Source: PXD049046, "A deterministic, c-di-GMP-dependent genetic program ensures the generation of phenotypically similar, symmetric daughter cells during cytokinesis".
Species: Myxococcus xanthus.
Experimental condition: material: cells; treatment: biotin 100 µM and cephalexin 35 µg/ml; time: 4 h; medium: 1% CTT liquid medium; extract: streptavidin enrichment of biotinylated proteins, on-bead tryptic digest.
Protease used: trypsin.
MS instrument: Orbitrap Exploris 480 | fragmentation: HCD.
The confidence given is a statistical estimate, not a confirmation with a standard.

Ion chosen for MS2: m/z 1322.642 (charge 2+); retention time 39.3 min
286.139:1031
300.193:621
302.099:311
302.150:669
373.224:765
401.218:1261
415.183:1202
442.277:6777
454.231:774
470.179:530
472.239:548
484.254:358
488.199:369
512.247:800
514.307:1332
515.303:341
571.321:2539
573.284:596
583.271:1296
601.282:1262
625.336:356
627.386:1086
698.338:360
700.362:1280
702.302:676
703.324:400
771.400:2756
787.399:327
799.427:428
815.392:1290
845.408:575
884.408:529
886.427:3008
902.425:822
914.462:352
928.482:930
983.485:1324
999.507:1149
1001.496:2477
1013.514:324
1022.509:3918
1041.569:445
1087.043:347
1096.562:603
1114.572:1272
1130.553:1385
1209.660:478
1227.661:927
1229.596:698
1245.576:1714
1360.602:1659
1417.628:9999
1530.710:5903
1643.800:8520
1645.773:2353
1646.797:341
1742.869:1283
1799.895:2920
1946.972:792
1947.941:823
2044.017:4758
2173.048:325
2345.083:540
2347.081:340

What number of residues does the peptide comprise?
A total of 25 residues.

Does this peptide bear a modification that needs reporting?
Nope.

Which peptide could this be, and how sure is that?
{"SVIGDEPFGVLLGDDMIDAEEPGIR": "99%"}

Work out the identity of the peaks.
y13 1417.628
y15 1643.800
y4 442.277
y14 1530.710
y19 2044.017
y19^2 1022.509
y8 886.427
y17 1799.895
y7 771.400
y5 571.321
b10 1001.496
b16 1645.773
y11 1245.576
y12 1360.602
y10 1130.553
PFGVL internal 514.307
b10-H2O 983.485
b6-H2O 583.271
y16 1742.869
y6 700.362
b11 1114.572
b6 601.282
PFGV internal 401.218
IGDE internal 415.183
y9 999.507
PFGVLL internal 627.386
IGD internal 286.139
b12 1227.661
b9 902.425
y18 1946.972
b5-H2O 454.231
y23^2 1229.596
PFG internal 302.150
b3 300.193
b11-H2O 1096.562
a6 573.284
b8 845.408
b5 472.239
y22 2345.083
b9-H2O 884.408
b12-H2O 1209.660
b7 698.338
y20^2 1087.043
y20 2173.048
y19-H2O^2 1013.514
GDE internal 302.099